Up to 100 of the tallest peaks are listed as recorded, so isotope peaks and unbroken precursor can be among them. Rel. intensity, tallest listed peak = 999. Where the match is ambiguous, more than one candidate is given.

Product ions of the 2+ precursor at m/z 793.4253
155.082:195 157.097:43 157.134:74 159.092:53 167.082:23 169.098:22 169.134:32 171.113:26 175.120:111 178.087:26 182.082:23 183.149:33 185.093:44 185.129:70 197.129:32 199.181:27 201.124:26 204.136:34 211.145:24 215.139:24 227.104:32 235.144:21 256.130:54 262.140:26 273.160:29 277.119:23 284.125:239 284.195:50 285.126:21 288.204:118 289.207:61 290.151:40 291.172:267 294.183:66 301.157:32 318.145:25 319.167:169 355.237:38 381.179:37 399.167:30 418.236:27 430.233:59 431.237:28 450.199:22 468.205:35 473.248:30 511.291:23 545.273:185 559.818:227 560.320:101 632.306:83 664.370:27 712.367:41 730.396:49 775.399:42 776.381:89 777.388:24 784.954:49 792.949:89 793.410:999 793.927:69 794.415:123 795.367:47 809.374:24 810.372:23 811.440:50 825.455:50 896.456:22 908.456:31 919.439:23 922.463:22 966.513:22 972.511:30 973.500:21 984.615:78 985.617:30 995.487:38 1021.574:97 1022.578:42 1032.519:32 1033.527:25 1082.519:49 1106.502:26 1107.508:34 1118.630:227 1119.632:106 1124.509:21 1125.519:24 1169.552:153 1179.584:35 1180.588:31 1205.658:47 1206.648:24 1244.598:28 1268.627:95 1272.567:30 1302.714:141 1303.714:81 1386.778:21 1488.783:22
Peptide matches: {"PGEPSPPIFEQIFK": 0.90}
Theoretical neutral mass: 1584.8188 Da
Precursor error: +10.9 ppm
Share of listed intensity explained: 31%
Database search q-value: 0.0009
Source protein: KETTIN (Bmkettin, Q8T103)
Residues: 66-79
Measured neutral mass: 1584.836 Da
Order not shown by the fragments: P7-I8, E10-Q11, F13-K14
Annotation:
y_2	294.183
y_5	664.370
y_6	811.440
y_8	1021.574
y_8^2+	511.291
y_9	1118.630
y_9^2+	559.818
y_10	1205.658
y_11	1302.714
y_13	1488.783
b_2	155.082
b_3	284.125
b_4	381.179
b_5	468.205
b_8	775.399
b_9	922.463
b_11	1179.584
b_5-H2O	450.199
a_3	256.130
int(PPIFEQ)	712.367
b_3 isotope	285.126
y_9^2+ isotope	560.320
y_8 isotope	1022.578
y_9 isotope	1119.632
b_11 isotope	1180.588
y_11 isotope	1303.714

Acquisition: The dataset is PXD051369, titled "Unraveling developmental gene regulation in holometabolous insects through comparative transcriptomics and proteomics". The sample comes from Bombyx mori. Sample conditions: material: whole animal; time: pupa, day 3 post-pupation; stage: pupa. Digested with trypsin. Setup: Orbitrap Exploris 480, HCD.